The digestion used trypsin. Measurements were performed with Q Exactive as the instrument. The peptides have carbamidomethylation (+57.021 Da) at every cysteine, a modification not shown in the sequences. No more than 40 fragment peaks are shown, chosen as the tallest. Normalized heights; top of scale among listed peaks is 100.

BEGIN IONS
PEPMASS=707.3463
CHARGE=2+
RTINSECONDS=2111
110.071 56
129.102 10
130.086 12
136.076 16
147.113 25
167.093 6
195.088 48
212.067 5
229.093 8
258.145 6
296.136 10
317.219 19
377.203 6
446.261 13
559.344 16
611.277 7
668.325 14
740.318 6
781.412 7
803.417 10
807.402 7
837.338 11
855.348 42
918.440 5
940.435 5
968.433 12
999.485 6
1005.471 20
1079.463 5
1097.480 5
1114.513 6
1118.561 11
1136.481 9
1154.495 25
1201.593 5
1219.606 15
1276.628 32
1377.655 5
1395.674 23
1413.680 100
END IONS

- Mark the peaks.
  y1 +K 147.113, y3 +GI 317.219, y4 +E 446.261, y5 +I 559.344, y7 +ED 803.417, y8 +D 918.440, y9 +S 1005.471, y10 +L 1118.561, y11 +T 1219.606, y12 +G 1276.628, b2 +HG 195.088, b3 +T 296.136, b6 +LSD 611.277, b7 +E 740.318, b8 +D 855.348, b9 +I 968.433, b10 +E 1097.480, b11 +G 1154.495, y1-H2O 129.102, y1-NH3 130.086, y11-H2O 1201.593, b8-H2O 837.338, b10-H2O 1079.463, b11-H2O 1136.481, a2 167.093, a9 940.435, precursor 1413.680, Imm-H 110.071

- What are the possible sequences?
  HGTLSDEDIEGIK
Confidence in the match: confident, 99%
Next best: none in contention
Probable co-eluting peptide: NNADSMIYQTEK, 2+, precursor 707.32. Ions: b2 229.093, y3 377.203, y5 668.325, y6 781.412, y8 999.485, y9 1114.513